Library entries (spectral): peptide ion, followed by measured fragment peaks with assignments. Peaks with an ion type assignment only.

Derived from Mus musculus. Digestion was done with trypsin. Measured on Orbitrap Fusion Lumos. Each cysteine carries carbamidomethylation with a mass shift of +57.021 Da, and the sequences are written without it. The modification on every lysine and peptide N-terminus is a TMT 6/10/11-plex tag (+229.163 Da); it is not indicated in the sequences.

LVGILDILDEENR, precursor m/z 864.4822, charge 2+
112.087, int 4 "imm R-NH3"
158.092, int 5 "y1-NH3+"
175.119, int 22 "y1+"
229.118, int 11 "int. LD"
230.170, int 100 "intact tag"
245.076, int 4 "int. DE"
272.135, int 19 "y2-NH3+"
289.161, int 40 "y2+"
315.259, int 46 "a1+"
342.202, int 11 "int. ILD"
343.254, int 80 "b1+"
358.160, int 5 "int. LDE"
374.118, int 3 "int. DEE"
399.223, int 5 "int. GILD"
400.193, int 3 "y3-H2O+"
414.326, int 10 "a2+"
418.204, int 18 "y3+"
442.322, int 43 "b2+"
457.229, int 3 "int. DILD"
499.343, int 52 "b3+"
529.236, int 5 "y4-H2O+"
547.246, int 81 "y4+"
584.432, int 19 "a4+"
612.427, int 35 "b4+"
645.246, int 3 "y5-NH3+"
662.272, int 7 "y5+"
725.512, int 17 "b5+"
775.357, int 9 "y6+"
840.538, int 95 "b6+"
871.415, int 5 "y7-NH3+"
888.441, int 73 "y7+"
925.627, int 3 "a7+"
953.621, int 24 "b7+"
986.439, int 4 "y8-NH3+"
1003.467, int 16 "y8+"
1066.705, int 6 "b8+"
1116.551, int 22 "y9+"
1181.733, int 17 "b9+"
1229.634, int 7 "y10+"
1269.632, int 4 "y11-NH3+"
1286.657, int 45 "y11+"
1310.773, int 6 "b10+"
1385.724, int 39 "y12+"
1439.819, int 4 "b11+"
Confidence: good, 90%